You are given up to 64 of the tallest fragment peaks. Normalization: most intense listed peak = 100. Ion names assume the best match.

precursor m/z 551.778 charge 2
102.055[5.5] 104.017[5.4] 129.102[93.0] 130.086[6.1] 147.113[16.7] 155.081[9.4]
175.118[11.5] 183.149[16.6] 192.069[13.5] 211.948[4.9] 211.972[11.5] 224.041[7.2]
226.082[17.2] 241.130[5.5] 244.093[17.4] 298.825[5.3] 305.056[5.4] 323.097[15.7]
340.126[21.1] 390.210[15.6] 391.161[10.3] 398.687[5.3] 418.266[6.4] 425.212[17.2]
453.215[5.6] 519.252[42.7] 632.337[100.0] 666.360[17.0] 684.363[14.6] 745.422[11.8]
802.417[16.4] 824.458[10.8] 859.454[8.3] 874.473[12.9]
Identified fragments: 175.118: y1 +R, 390.210: y3 +TN, 519.252: y4 +E, 632.337: y5 +I, 745.422: y6 +I, 859.454: y7 +N, 244.093: b2 +EN, 226.082: b2-H2O, 340.126: b3-H2O, 453.215: b4-H2O, 102.055: a1
Proposed peptides:
1. ENNIIETNR	99%
Modified residues: none; Formula: C44H75N15O18; Theoretical neutral mass: 1101.5415 Da; Backbone bonds with an ion: 6 of 8; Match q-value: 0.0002; Source protein: DNA methyltransferase A (dnmA, O31504); Species: Bacillus subtilis; Measured neutral mass: 1101.541 Da; Order taken from the database: E1-N2, T7-N8

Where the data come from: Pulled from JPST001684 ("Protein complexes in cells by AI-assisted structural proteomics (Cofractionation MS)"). This one is from Bacillus subtilis subsp. subtilis str. 168. Experimental condition: strain: 168. Proteolysis: trypsin. Instrument of acquisition: Q Exactive.